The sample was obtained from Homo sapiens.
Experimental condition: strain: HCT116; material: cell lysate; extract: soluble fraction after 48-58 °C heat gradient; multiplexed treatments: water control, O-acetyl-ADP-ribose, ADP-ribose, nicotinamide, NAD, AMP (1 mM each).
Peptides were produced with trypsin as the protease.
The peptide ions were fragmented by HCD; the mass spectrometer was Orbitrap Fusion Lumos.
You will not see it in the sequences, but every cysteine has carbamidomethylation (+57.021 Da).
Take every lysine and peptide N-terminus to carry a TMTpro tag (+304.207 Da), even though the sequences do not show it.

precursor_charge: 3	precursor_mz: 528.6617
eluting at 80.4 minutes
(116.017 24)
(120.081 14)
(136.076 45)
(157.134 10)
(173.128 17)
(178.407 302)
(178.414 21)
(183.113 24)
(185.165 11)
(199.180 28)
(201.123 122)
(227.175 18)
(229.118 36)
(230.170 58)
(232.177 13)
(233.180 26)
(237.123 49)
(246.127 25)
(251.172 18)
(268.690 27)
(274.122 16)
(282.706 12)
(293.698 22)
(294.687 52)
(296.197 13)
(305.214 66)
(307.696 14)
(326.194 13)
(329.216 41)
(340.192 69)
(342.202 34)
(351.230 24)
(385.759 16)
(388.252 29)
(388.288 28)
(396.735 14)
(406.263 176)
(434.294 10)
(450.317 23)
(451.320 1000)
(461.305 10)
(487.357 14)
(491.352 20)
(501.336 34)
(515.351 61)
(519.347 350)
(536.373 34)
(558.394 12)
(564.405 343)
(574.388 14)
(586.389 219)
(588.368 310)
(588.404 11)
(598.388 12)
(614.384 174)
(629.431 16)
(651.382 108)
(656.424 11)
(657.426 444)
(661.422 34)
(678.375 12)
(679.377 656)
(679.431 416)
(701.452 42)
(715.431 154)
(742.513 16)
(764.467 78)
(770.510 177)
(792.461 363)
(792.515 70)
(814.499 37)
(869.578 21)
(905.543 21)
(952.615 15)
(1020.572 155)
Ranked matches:
1. TLCLLDIK: secure
Modifications: only the fixed ones | Calculated monoisotopic mass: 1582.9613 Da | Explained intensity: 60% | Cleavages seen: 7 of 7 | Organism: Homo sapiens
Ions assigned: 451.320 is y1; 564.405 is y2; 282.706 is y2^2+; 679.431 is y3; 792.515 is y4; 406.263 is b1; 519.347 is b2; 679.377 is b3; 792.461 is b4; 905.543 is b5; 1020.572 is b6; 434.294 is y1-17; 661.422 is y3-18; 388.252 is y4-17^2+; 501.336 is b2-18; 491.352 is a2; 651.382 is a3; 764.467 is a4; 199.180 is internal LL-28; 201.123 is internal LD-28; 227.175 is internal LL; 229.118 is internal LD; 246.127 is internal LC-28; 274.122 is internal LC; 342.202 is internal LLD; 305.214 is intact tag